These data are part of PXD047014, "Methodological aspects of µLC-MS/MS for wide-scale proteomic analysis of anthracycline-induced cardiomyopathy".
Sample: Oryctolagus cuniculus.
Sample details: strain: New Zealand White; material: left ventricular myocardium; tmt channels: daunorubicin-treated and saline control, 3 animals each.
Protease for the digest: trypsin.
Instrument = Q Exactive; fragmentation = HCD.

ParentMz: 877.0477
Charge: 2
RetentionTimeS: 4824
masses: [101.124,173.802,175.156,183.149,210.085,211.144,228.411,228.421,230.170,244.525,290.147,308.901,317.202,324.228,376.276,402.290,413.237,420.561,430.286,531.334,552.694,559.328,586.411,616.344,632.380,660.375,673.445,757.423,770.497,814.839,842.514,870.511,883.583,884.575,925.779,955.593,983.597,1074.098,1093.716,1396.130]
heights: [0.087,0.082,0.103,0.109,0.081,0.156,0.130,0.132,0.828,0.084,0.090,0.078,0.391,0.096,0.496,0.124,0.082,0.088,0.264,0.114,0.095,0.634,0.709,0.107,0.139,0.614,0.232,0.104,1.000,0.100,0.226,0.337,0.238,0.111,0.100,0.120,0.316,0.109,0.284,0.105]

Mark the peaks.
y1+ = 376.28, y3+ = 586.41, y4+ = 673.45, y5+ = 770.50, y6+ = 883.58, y8+ = 1093.72, b1+ = 317.20, b2+ = 430.29, b3+ = 559.33, b4+ = 660.38, b5+ = 757.42, b6+ = 870.51, b7+ = 983.60, a2+ = 402.29, a3+ = 531.33, a4+ = 632.38, a6+ = 842.51, internal PL-CO = 183.15, internal PL = 211.14, internal PLL = 324.23, whole tag = 230.17

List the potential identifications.
[+229.1629]-SLETPLLPSPLK[+229.1629]
Confidence in the match: high, 99%
Other contenders: none

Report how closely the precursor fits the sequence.
theoretical_mz=877.0474; error=+0.3 ppm.